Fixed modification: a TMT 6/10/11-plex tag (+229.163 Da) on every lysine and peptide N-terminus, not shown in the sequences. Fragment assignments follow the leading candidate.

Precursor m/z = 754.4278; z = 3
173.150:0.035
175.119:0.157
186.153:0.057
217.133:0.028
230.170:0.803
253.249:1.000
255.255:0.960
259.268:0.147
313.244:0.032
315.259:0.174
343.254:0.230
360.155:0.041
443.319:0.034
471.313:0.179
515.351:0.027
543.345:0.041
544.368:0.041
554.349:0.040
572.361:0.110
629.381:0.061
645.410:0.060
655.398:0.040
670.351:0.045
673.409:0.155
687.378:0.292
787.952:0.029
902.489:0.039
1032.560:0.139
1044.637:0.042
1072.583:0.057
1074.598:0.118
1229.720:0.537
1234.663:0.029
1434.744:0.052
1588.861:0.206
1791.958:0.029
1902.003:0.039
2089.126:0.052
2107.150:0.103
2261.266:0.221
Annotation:
y1: 175.119
y7: 687.378
y8: 1044.637
y10: 1229.720
y13: 1588.861
b1: 343.254
b2: 471.313
b3: 572.361
b4: 673.409
b7: 1032.560
b10(2+): 787.952
y7-17: 670.351
y16-17: 1902.003
b3-18: 554.349
b4-18: 655.398
a1: 315.259
a2: 443.319
a3: 544.368
a4: 645.410
prec: 2261.266
internal PFD: 360.155
internal GQK: 543.345
internal PFDGQK: 902.489
cleaved tag: 230.170
Best hit: IQTTPFDGQKPGTSGLR [confident, 99%]
Theoretical neutral mass: 2260.2581 Da | Mass error: +1.5 ppm | Share of listed intensity explained: 57% | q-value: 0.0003 | Measured neutral mass: 2260.262 Da | Residues whose order the peaks leave open: P5-D7, G8-Q9, P11-L16

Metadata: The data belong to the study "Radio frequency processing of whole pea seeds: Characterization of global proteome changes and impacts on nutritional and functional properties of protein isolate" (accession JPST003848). The sample comes from Lathyrus oleraceus subsp. oleraceus. Recorded for this sample: material: seed protein isolate. The peptides come from proteins digested with trypsin. Measurements were performed with Q Exactive as the instrument.